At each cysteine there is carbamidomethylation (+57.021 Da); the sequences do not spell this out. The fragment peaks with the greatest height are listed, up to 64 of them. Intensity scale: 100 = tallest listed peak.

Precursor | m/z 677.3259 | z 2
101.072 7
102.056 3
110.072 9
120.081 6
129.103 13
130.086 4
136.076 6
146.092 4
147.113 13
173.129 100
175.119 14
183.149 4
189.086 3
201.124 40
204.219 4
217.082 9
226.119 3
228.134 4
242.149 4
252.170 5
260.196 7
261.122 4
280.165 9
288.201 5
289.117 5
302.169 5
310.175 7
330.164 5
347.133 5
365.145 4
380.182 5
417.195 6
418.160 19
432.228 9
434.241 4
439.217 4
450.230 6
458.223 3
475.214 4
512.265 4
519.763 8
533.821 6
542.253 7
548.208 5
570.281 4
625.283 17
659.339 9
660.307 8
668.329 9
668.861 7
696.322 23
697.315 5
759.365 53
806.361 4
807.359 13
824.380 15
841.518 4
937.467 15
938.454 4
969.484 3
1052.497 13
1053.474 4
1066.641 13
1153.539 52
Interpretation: TVTDLQAGEEYK
How sure: 0.90
Calculated monoisotopic mass: 1352.6460 Da
Precursor error: -6.4 ppm
Share of listed intensity explained: 59%
Protein's organism: Homo sapiens
Cleavage: one end was not made by the enzyme
Order not fixed by the main ion series: T1-V2, G8-E9
Fragment matches:
y1 +K	147.113
y2 +Y	310.175
y3 +E	439.217
y5 +GE	625.283
y6 +A	696.322
y7 +Q	824.380
y8 +L	937.467
y9 +D	1052.497
y10 +T	1153.539
b2 +TV	201.124
b3 +T	302.169
b4 +D	417.195
y1-H2O	129.103
y1-NH3	130.086
y7-H2O	806.361
y7-NH3	807.359
b5-H2O	512.265
a2	173.129
precursor-H2O^2	668.329
int(TD-CO)	189.086
int(TD)	217.082
int(LQ)	242.149
int(TDL)	330.164
int(TDLQ)	458.223
imm(Q)	101.072
imm(E)	102.056
imm(Y)	136.076

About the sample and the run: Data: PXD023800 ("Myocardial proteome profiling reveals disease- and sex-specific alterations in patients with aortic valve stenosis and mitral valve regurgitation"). Taxonomy: Homo sapiens. Experimental condition: run type: pooled QC; method: Q Exactive HF-X, label-free data-dependent acquisition, unfractionated. The proteins underwent trypsin digestion. Fragmentation: HCD.